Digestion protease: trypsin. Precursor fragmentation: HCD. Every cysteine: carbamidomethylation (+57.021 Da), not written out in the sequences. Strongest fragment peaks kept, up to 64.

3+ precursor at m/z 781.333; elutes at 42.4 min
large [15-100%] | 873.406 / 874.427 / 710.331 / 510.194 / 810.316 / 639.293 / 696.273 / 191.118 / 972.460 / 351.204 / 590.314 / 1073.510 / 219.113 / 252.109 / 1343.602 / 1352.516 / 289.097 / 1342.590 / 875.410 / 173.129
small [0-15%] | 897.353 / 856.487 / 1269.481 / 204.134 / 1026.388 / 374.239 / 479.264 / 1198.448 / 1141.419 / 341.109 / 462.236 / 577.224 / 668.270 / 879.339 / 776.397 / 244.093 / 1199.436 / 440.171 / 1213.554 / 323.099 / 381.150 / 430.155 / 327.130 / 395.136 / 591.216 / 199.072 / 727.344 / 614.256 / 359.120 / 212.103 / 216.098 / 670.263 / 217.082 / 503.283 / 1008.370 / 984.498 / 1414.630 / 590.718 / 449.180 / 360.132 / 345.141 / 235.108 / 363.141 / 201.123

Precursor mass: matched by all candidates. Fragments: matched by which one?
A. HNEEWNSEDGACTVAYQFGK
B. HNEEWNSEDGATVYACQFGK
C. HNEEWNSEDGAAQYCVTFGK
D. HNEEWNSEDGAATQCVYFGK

Option: B; peptide: HNEEWNSEDGATVYACQFGK. Count the b and y ions that match: 15 for A, 19 for B, 15 for C and 14 for D.

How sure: almost certain, 99%
Explained peaks:
mz,ion
173.129,internal TV-CO
199.072,internal SE-H2O
201.123,internal TV
204.134,y2
216.098,internal NE-CO
217.082,internal SE
235.108,internal YA
244.093,internal NE
252.109,b2
289.097,internal CQ
345.141,internal DGAT
351.204,y3
360.132,internal ACQ
363.141,b3-H2O
381.150,b3
395.136,internal YAC
440.171,b7-H2O++
449.180,b7++
462.236,y4-NH3
479.264,y4
510.194,b4
590.718,b10-H2O++
591.216,b10-NH3++
639.293,y5
696.273,b5
710.331,y6
810.316,b6
873.406,y7
879.339,b7-H2O
897.353,b7
972.460,y8
1008.370,b8-H2O
1026.388,b8
1073.510,y9
1141.419,b9
1198.448,b10
1269.481,b11
1352.516,b12-H2O